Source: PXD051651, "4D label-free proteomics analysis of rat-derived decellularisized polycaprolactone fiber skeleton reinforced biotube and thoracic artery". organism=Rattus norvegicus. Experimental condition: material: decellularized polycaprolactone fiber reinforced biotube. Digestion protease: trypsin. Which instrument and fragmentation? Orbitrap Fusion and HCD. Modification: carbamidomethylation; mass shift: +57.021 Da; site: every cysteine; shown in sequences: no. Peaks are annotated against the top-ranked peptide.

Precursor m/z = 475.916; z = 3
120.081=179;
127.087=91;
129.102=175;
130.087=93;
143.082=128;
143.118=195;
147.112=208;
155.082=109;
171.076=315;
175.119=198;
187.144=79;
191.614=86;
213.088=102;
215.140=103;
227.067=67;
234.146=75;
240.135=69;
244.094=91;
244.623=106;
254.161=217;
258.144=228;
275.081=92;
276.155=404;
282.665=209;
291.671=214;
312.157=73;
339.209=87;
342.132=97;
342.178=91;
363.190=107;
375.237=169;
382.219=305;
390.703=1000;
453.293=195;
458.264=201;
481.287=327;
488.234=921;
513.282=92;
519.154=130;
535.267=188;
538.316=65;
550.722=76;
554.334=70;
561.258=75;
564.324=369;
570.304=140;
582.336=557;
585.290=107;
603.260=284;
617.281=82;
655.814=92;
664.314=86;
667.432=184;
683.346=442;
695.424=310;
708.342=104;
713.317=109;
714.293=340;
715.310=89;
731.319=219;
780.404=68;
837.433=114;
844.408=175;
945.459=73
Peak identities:
147.11 y1 +K
276.16 y2 +E
488.23 y4 +PD
244.62 y4 2+
603.26 y5 +D
731.32 y6 +Q
844.41 y7 +L
945.46 y8 +T
254.16 b2 +RP
382.22 b3 +Q
191.61 b3 2+
481.29 b4 +V
582.34 b5 +T
291.67 b5 2+
695.42 b6 +L
129.10 y1-H2O
130.09 y1-NH3
258.14 y2-H2O
714.29 y6-NH3
564.32 b5-H2O
282.67 b5-H2O 2+
339.21 b6-H2O 2+
453.29 a4
187.14 internal TL-CO
213.09 internal DP
215.14 internal TL
244.09 internal QD
342.13 internal PDE
Assignment: RPQVTLQDPDEK (99%)
Modified residues: none
Matched intensity: 55%
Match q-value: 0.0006
Species: Rattus norvegicus
Measured neutral mass: 1424.726 Da
Order not fixed by the main ion series: R1-P2, P9-D10